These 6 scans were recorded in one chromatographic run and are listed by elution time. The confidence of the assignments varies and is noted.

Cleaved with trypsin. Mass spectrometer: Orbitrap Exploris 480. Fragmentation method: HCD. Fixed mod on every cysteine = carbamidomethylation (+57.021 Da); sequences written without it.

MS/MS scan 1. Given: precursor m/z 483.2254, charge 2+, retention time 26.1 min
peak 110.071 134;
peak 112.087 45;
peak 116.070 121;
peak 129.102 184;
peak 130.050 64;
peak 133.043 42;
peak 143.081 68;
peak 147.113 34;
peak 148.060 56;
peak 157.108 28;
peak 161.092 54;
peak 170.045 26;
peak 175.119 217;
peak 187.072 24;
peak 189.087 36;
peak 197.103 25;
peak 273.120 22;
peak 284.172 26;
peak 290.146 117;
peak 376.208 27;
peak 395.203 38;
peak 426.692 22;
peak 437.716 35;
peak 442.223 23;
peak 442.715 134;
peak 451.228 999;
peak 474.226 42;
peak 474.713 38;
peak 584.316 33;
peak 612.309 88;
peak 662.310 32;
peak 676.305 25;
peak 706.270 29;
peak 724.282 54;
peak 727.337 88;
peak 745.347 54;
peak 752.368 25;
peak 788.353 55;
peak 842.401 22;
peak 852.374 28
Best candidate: RM[+15.9949]SVGEDR
Confidence in the match: 0.90
Alternative assignments: none found
Modifications: oxidation on M2
Matched intensity: 56%
Precursor neutral mass: 964.436 Da
Order taken from the database: R1-M2, S3-E6
Marked peaks:
peak 110.071 134 (unassigned);
peak 112.087 45 (R-NH3 immonium);
peak 116.070 121 (unassigned);
peak 129.102 184 (unassigned);
peak 130.050 64 (unassigned);
peak 133.043 42 (unassigned);
peak 143.081 68 (unassigned);
peak 147.113 34 (unassigned);
peak 148.060 56 (unassigned);
peak 157.108 28 (y1-H2O);
peak 161.092 54 (unassigned);
peak 170.045 26 (unassigned);
peak 175.119 217 (y1);
peak 187.072 24 (unassigned);
peak 189.087 36 (unassigned);
peak 197.103 25 (unassigned);
peak 273.120 22 (y2-NH3);
peak 284.172 26 (unassigned);
peak 290.146 117 (y2);
peak 376.208 27 (unassigned);
peak 395.203 38 (unassigned);
peak 426.692 22 (unassigned);
peak 437.716 35 (unassigned);
peak 442.223 23 (unassigned);
peak 442.715 134 (unassigned);
peak 451.228 999 (prec-CH4SO 2+);
peak 474.226 42 (prec-H2O 2+);
peak 474.713 38 (prec-NH3 2+);
peak 584.316 33 (unassigned);
peak 612.309 88 (b6-CH4SO);
peak 662.310 32 (y6);
peak 676.305 25 (b6);
peak 706.270 29 (unassigned);
peak 724.282 54 (unassigned);
peak 727.337 88 (b7-CH4SO);
peak 745.347 54 (y7-CH4SO);
peak 752.368 25 (unassigned);
peak 788.353 55 (unassigned);
peak 842.401 22 (unassigned);
peak 852.374 28 (unassigned)

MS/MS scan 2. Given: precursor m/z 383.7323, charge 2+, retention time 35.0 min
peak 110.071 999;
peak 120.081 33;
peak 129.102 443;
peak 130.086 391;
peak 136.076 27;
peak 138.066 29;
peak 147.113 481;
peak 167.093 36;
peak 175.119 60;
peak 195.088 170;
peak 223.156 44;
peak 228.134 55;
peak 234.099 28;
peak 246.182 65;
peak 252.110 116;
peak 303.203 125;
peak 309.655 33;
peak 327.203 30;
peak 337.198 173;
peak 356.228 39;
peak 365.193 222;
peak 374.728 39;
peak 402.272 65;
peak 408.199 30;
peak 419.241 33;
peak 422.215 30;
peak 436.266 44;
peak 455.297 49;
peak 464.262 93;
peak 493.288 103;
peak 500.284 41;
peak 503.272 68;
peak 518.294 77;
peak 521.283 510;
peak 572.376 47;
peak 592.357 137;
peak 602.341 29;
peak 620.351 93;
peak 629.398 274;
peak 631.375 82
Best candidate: HGGIVGVK
Confidence in the match: 0.99
Alternative assignments: none found
Modifications: none
Matched intensity: 89%
Precursor neutral mass: 765.450 Da
Order taken from the database: none
Marked peaks:
peak 110.071 999 (H immonium);
peak 120.081 33 (unassigned);
peak 129.102 443 (y1-H2O);
peak 130.086 391 (y1-NH3);
peak 136.076 27 (unassigned);
peak 138.066 29 (unassigned);
peak 147.113 481 (y1);
peak 167.093 36 (a2);
peak 175.119 60 (unassigned);
peak 195.088 170 (b2);
peak 223.156 44 (unassigned);
peak 228.134 55 (GGI internal);
peak 234.099 28 (b3-H2O);
peak 246.182 65 (y2);
peak 252.110 116 (b3);
peak 303.203 125 (y3);
peak 309.655 33 (unassigned);
peak 327.203 30 (GGIV internal);
peak 337.198 173 (a4);
peak 356.228 39 (unassigned);
peak 365.193 222 (b4);
peak 374.728 39 (prec-H2O 2+);
peak 402.272 65 (y4);
peak 408.199 30 (unassigned);
peak 419.241 33 (unassigned);
peak 422.215 30 (unassigned);
peak 436.266 44 (a5);
peak 455.297 49 (unassigned);
peak 464.262 93 (b5);
peak 493.288 103 (a6);
peak 500.284 41 (unassigned);
peak 503.272 68 (b6-H2O);
peak 518.294 77 (unassigned);
peak 521.283 510 (b6);
peak 572.376 47 (y6);
peak 592.357 137 (a7);
peak 602.341 29 (b7-H2O);
peak 620.351 93 (b7);
peak 629.398 274 (y7);
peak 631.375 82 (unassigned)

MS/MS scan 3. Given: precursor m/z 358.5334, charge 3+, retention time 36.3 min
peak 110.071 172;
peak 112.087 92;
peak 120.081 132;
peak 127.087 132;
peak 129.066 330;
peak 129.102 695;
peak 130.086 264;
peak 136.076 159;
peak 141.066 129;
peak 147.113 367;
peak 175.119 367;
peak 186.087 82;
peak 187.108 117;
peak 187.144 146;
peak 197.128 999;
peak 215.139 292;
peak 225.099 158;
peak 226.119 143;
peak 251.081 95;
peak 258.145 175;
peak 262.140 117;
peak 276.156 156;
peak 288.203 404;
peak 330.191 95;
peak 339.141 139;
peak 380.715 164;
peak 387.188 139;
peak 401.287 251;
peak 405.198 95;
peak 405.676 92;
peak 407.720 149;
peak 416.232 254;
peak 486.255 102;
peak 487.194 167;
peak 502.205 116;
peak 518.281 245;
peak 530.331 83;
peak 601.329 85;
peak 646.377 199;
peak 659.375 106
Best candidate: EIANKLEEK
Confidence in the match: 0.99
Alternative assignments: none found
Modifications: none
Matched intensity: 39%
Precursor neutral mass: 1072.578 Da
Order taken from the database: E1-I2
Marked peaks:
peak 110.071 172 (unassigned);
peak 112.087 92 (unassigned);
peak 120.081 132 (unassigned);
peak 127.087 132 (unassigned);
peak 129.066 330 (unassigned);
peak 129.102 695 (y1-H2O);
peak 130.086 264 (y1-NH3);
peak 136.076 159 (unassigned);
peak 141.066 129 (unassigned);
peak 147.113 367 (y1);
peak 175.119 367 (unassigned);
peak 186.087 82 (unassigned);
peak 187.108 117 (unassigned);
peak 187.144 146 (unassigned);
peak 197.128 999 (unassigned);
peak 215.139 292 (a2);
peak 225.099 158 (unassigned);
peak 226.119 143 (unassigned);
peak 251.081 95 (unassigned);
peak 258.145 175 (y2-H2O);
peak 262.140 117 (unassigned);
peak 276.156 156 (y2);
peak 288.203 404 (unassigned);
peak 330.191 95 (unassigned);
peak 339.141 139 (unassigned);
peak 380.715 164 (y6 2+);
peak 387.188 139 (y3-H2O);
peak 401.287 251 (unassigned);
peak 405.198 95 (y3);
peak 405.676 92 (unassigned);
peak 407.720 149 (y7-NH3 2+);
peak 416.232 254 (y7 2+);
peak 486.255 102 (unassigned);
peak 487.194 167 (unassigned);
peak 502.205 116 (unassigned);
peak 518.281 245 (y4);
peak 530.331 83 (unassigned);
peak 601.329 85 (unassigned);
peak 646.377 199 (y5);
peak 659.375 106 (unassigned)

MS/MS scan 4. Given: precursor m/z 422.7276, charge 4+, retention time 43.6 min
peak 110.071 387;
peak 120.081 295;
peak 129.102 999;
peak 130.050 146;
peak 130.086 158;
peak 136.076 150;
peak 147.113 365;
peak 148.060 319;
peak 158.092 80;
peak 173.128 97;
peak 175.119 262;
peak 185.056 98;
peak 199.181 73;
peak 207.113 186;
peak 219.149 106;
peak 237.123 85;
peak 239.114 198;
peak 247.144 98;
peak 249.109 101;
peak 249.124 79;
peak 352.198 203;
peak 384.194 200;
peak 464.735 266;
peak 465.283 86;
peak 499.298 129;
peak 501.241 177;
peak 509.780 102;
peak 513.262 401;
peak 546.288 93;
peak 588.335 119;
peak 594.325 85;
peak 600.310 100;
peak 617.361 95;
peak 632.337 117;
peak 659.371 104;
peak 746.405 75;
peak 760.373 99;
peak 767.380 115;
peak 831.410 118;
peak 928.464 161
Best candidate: DDVQLVHIQEAHRK
Confidence in the match: 0.60
Alternative assignments: none found
Precursor neutral mass: 1686.881 Da
Marked peaks:
peak 110.071 387 (H immonium);
peak 120.081 295 (unassigned);
peak 129.102 999 (y1-H2O);
peak 130.050 146 (unassigned);
peak 130.086 158 (y1-NH3);
peak 136.076 150 (unassigned);
peak 147.113 365 (y1);
peak 148.060 319 (unassigned);
peak 158.092 80 (unassigned);
peak 173.128 97 (unassigned);
peak 175.119 262 (unassigned);
peak 185.056 98 (unassigned);
peak 199.181 73 (unassigned);
peak 207.113 186 (unassigned);
peak 219.149 106 (unassigned);
peak 237.123 85 (unassigned);
peak 239.114 198 (unassigned);
peak 247.144 98 (unassigned);
peak 249.109 101 (unassigned);
peak 249.124 79 (unassigned);
peak 352.198 203 (unassigned);
peak 384.194 200 (unassigned);
peak 464.735 266 (unassigned);
peak 465.283 86 (unassigned);
peak 499.298 129 (unassigned);
peak 501.241 177 (unassigned);
peak 509.780 102 (y8 2+);
peak 513.262 401 (unassigned);
peak 546.288 93 (unassigned);
peak 588.335 119 (unassigned);
peak 594.325 85 (unassigned);
peak 600.310 100 (unassigned);
peak 617.361 95 (unassigned);
peak 632.337 117 (unassigned);
peak 659.371 104 (unassigned);
peak 746.405 75 (unassigned);
peak 760.373 99 (unassigned);
peak 767.380 115 (unassigned);
peak 831.410 118 (unassigned);
peak 928.464 161 (unassigned)

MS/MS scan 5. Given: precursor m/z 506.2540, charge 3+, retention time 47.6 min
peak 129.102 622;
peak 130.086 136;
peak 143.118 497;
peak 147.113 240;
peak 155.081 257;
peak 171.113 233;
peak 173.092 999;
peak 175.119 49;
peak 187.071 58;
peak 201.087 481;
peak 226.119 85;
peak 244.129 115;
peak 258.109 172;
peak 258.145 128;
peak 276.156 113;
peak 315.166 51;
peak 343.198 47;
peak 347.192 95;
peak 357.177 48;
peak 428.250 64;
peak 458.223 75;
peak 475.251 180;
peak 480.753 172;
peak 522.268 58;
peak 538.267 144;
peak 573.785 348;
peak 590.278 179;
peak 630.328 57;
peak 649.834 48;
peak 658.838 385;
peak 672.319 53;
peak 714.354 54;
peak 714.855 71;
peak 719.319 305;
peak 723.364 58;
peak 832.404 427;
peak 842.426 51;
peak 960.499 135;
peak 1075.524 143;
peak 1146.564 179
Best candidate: AEGIADKLEDQAEK
Confidence in the match: 0.99
Alternative assignments: none found
Modifications: none
Matched intensity: 92%
Precursor neutral mass: 1515.740 Da
Order taken from the database: none
Marked peaks:
peak 129.102 622 (y1-H2O);
peak 130.086 136 (y1-NH3);
peak 143.118 497 (GI-CO internal);
peak 147.113 240 (y1);
peak 155.081 257 (unassigned);
peak 171.113 233 (GI internal);
peak 173.092 999 (a2);
peak 175.119 49 (unassigned);
peak 187.071 58 (EG internal);
peak 201.087 481 (b2);
peak 226.119 85 (unassigned);
peak 244.129 115 (DK internal);
peak 258.109 172 (b3);
peak 258.145 128 (y2-H2O);
peak 276.156 113 (y2);
peak 315.166 51 (ADK internal);
peak 343.198 47 (unassigned);
peak 347.192 95 (y3);
peak 357.177 48 (GIAD internal);
peak 428.250 64 (IADK internal);
peak 458.223 75 (y4-NH3);
peak 475.251 180 (y4);
peak 480.753 172 (y8 2+);
peak 522.268 58 (unassigned);
peak 538.267 144 (y9 2+);
peak 573.785 348 (y10 2+);
peak 590.278 179 (y5);
peak 630.328 57 (y11 2+);
peak 649.834 48 (y12-H2O 2+);
peak 658.838 385 (y12 2+);
peak 672.319 53 (unassigned);
peak 714.354 54 (y13-H2O 2+);
peak 714.855 71 (y13-H2O 2+ isotope);
peak 719.319 305 (y6);
peak 723.364 58 (y13 2+);
peak 832.404 427 (y7);
peak 842.426 51 (unassigned);
peak 960.499 135 (y8);
peak 1075.524 143 (y9);
peak 1146.564 179 (y10)

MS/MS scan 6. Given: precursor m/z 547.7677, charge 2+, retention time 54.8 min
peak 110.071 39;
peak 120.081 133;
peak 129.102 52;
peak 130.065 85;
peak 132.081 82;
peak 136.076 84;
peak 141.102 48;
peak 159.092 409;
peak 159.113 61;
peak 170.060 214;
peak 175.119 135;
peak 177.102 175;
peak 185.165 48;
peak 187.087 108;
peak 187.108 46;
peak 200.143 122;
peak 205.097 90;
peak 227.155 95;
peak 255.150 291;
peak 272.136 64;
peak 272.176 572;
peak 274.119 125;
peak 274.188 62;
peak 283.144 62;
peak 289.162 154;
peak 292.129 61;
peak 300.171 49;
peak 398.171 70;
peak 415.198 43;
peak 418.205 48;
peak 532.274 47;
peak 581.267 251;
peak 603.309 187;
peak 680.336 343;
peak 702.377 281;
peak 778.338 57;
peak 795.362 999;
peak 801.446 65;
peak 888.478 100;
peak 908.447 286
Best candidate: WIDVYENR
Confidence in the match: 0.99
Alternative assignments: none found
Modifications: none
Matched intensity: 56%
Precursor neutral mass: 1093.521 Da
Order taken from the database: none
Marked peaks:
peak 110.071 39 (unassigned);
peak 120.081 133 (unassigned);
peak 129.102 52 (unassigned);
peak 130.065 85 (unassigned);
peak 132.081 82 (unassigned);
peak 136.076 84 (Y immonium);
peak 141.102 48 (unassigned);
peak 159.092 409 (W immonium);
peak 159.113 61 (unassigned);
peak 170.060 214 (unassigned);
peak 175.119 135 (y1);
peak 177.102 175 (unassigned);
peak 185.165 48 (unassigned);
peak 187.087 108 (unassigned);
peak 187.108 46 (unassigned);
peak 200.143 122 (unassigned);
peak 205.097 90 (unassigned);
peak 227.155 95 (unassigned);
peak 255.150 291 (unassigned);
peak 272.136 64 (y2-NH3);
peak 272.176 572 (a2);
peak 274.119 125 (unassigned);
peak 274.188 62 (unassigned);
peak 283.144 62 (unassigned);
peak 289.162 154 (y2);
peak 292.129 61 (unassigned);
peak 300.171 49 (b2);
peak 398.171 70 (unassigned);
peak 415.198 43 (b3);
peak 418.205 48 (y3);
peak 532.274 47 (unassigned);
peak 581.267 251 (y4);
peak 603.309 187 (unassigned);
peak 680.336 343 (y5);
peak 702.377 281 (unassigned);
peak 778.338 57 (y6-NH3);
peak 795.362 999 (y6);
peak 801.446 65 (unassigned);
peak 888.478 100 (unassigned);
peak 908.447 286 (y7)